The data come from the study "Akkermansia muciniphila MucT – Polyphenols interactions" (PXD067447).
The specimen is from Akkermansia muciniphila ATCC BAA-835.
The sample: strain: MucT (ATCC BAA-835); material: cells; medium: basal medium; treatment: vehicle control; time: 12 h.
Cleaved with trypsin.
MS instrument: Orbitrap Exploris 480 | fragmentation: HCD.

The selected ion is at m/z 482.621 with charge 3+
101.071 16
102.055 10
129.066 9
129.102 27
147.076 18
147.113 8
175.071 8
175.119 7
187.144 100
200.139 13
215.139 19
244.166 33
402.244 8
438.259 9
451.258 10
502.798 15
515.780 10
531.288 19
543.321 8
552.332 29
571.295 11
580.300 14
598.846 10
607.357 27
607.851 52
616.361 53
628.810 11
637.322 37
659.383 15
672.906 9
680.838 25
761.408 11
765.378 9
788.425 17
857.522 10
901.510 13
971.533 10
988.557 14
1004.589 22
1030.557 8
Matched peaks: imm Q = 101.071; imm E = 102.055; y1-18 = 129.102; y1 = 147.113; a2 = 187.144; b2 = 215.139; y2 = 244.166; y8^2+ = 502.798; y9-18^2+ = 543.321; y9^2+ = 552.332; y10-18^2+ = 607.357; y10-17^2+ = 607.851; y10^2+ = 616.361; y11^2+ = 672.906; y7 = 857.522; y8 = 1004.589
Assignment: TLQVFTVRKEPK
Probability correct: 99%
Formula: C66H112N18O18
Theoretical neutral mass: 1444.8402 Da
Explained intensity: 58%
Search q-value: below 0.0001
Protein: Orotate phosphoribosyltransferase (pyrE, B2UPP1)
Position in protein: 97-108
Protein's organism: Akkermansia muciniphila
Likely interfering peptide: SSNEELEKELNR (3+), giving b2 = 175.071; y1 = 175.119; y3 = 402.244; y4 = 531.288; y5 = 659.383; y6 = 788.425; y7 = 901.510; y8 = 1030.557